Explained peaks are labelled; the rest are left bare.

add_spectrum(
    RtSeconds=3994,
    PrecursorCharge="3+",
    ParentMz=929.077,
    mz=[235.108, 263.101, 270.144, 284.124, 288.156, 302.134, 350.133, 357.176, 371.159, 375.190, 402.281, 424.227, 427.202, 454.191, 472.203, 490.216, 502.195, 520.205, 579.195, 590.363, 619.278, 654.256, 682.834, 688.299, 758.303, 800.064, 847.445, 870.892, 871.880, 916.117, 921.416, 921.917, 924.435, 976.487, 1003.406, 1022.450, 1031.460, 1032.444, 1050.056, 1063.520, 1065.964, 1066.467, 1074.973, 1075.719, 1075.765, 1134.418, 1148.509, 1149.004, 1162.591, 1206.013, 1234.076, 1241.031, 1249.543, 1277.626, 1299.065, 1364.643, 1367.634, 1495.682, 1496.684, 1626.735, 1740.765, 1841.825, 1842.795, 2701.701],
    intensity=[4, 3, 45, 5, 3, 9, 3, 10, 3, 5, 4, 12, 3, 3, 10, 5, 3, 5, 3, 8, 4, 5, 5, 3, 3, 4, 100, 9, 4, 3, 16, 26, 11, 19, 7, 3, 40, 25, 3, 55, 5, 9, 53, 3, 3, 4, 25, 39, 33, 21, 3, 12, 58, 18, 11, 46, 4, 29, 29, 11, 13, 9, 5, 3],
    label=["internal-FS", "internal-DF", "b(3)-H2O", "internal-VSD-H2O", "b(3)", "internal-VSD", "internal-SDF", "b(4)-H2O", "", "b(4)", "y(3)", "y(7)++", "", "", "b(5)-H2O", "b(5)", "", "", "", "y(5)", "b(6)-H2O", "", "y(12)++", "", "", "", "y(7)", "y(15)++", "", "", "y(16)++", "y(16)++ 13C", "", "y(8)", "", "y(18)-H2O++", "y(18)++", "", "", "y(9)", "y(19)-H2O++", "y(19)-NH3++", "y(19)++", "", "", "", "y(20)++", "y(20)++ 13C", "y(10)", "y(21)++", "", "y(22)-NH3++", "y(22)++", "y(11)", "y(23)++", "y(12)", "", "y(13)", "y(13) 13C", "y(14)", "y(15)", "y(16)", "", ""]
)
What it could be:
1. TSVSDFSGYTNMMSDVSEPC[Carbamidomethyl]STRVK (99%)
PTMs: carbamidomethylation on C20
Molecular formula: C114H181N31O44S3
Calculated monoisotopic mass: 2784.2041 Da
Intensity explained: 88%
Bonds covered: 18 of 24
Organism: Homo sapiens
Neutral mass: 2784.209 Da
Order taken from the database: T1-S2, G8-Y9, P19-C20, S21-T22, R23-K25

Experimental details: Organism of origin: Homo sapiens. Recorded for this sample: strain: U2OS; extract: His10-SUMO-2 conjugate purification (denaturing). Proteins were cut into peptides with trypsin. For these spectra the fragmentation method was HCD.